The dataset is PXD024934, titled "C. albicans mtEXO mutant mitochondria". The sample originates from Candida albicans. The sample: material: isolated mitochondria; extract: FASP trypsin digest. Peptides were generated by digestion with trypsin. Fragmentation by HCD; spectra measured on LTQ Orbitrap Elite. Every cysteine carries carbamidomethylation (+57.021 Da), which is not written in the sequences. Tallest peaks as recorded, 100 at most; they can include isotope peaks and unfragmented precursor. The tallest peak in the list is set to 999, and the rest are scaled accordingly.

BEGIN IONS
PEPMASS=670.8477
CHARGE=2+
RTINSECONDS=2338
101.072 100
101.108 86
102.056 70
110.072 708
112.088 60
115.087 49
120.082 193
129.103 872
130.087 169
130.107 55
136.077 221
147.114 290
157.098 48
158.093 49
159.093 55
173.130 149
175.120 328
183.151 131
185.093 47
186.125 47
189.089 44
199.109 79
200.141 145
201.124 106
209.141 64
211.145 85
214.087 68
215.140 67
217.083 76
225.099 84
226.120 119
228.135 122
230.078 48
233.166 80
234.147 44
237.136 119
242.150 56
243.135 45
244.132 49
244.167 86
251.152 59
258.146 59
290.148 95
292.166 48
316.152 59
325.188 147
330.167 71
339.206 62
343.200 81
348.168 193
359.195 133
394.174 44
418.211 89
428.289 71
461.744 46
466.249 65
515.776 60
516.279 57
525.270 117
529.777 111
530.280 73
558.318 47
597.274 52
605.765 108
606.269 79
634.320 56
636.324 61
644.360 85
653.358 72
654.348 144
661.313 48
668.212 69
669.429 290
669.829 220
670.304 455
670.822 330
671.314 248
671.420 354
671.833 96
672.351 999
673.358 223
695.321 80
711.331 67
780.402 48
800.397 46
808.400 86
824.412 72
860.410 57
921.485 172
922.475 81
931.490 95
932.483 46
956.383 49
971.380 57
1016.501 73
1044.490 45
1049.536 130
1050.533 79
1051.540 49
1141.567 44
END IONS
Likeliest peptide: KYPQIYGTNEK
Chance of being right: 90%
Could also be: none
Theoretical neutral mass: 1339.6772 Da
Mass error: +2.7 ppm
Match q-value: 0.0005
Protein's organism: Candida albicans
Measured neutral mass: 1339.681 Da
Order not shown by the fragments: K1-Y2, P3-Q4, Y6-E10
Peak assignments:
* 129.103 = y1-18
* 147.114 = y1
* 136.077 = imm Y
* 130.087 = y1-17
* 1049.536 = y9
* 525.270 = y9(2+)
* 101.072 = imm Q
* 101.108 = a1
* 1050.533 = y9 13C
* 824.412 = y7
* 102.056 = imm E
* 711.331 = y6
* 258.146 = y2-18
* 130.107 = y1-18 13C
* 1051.540 = y9 13C2
* 292.166 = b2